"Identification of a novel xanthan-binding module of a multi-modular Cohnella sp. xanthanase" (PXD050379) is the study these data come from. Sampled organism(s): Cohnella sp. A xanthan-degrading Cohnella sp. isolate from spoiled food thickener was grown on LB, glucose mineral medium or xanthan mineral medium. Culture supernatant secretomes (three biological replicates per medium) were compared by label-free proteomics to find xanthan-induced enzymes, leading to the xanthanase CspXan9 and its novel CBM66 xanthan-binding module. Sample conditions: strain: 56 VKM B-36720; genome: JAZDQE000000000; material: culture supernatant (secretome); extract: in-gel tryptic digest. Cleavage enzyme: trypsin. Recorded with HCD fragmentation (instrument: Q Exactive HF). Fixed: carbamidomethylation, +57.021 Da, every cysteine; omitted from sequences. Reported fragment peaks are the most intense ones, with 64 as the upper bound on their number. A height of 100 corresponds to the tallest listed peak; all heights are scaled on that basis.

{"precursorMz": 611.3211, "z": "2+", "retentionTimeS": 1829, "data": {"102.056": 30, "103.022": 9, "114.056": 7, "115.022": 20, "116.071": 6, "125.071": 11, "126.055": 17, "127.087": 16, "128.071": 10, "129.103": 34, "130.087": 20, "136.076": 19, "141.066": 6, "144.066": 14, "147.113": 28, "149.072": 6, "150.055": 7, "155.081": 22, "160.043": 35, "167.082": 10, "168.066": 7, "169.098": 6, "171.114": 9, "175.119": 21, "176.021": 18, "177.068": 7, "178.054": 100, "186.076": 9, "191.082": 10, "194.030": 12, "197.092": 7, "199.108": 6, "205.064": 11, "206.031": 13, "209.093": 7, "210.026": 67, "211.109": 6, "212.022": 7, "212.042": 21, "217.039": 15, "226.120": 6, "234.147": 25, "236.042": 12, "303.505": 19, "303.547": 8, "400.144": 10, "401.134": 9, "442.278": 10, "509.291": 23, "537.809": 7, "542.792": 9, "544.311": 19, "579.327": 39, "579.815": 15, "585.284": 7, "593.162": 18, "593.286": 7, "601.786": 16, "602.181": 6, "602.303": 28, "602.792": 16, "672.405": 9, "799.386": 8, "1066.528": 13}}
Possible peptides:
* M[+15.9949]GPTFKPNVSK (near certain)
Mods: oxidation on M1 | Molecular formula: C54H88N14O16S | Error: +4.3 ppm | Share of listed intensity explained: 18% | Bonds covered: 5 of 10 | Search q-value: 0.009 | Residues whose order the peaks leave open: M1-G2, P3-F5, P7-V9
Matched peaks:
  129.103 y1-H2O+
  130.087 y1-NH3+
  141.066 b2-CH4SO+
  147.113 y1+
  177.068 a2+
  205.064 b2+
  234.147 y2+
  509.291 y9++
  544.311 y5+
  672.405 y6+